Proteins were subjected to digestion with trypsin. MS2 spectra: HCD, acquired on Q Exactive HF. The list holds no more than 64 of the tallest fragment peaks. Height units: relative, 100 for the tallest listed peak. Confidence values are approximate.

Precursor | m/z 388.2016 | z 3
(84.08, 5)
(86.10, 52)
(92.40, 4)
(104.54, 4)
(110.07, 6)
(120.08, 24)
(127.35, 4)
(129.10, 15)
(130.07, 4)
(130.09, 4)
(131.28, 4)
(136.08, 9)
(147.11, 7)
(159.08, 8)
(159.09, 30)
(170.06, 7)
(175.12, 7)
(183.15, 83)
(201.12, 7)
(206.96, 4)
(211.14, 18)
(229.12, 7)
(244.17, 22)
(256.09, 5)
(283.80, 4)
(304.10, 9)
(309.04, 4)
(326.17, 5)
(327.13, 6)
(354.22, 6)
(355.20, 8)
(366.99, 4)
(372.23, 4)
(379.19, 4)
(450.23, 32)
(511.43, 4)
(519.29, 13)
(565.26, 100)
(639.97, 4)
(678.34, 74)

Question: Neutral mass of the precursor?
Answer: Take the m/z, subtract 1.00728, multiply what remains by 3, and you get 1161.583 Da.

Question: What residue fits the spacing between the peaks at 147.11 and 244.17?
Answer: The two peaks differ by 97.06; this matches proline (P), residue mass 97.05.

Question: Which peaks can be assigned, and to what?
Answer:
| m/z | ion |
|---|---|
| 86.10 | immonium L/I |
| 159.09 | immonium W |
| 120.08 | immonium F |
| 244.17 | y_2 |
| 129.10 | y_1-H2O |
| 519.29 | y_4 |
| 355.20 | y_3-NH3 |
| 201.12 | a_2 |
| 147.11 | y_1 |
| 229.12 | b_2 |
| 354.22 | y_3-H2O |
| 84.08 | immonium K-NH3 |
| 130.09 | y_1-NH3 |

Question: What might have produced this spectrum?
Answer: LDASAWFQPK (almost certain, 99%)

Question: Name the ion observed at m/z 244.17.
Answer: Peak m/z 244.17 -> y_2: the last 2 residues (PK), charge 1+.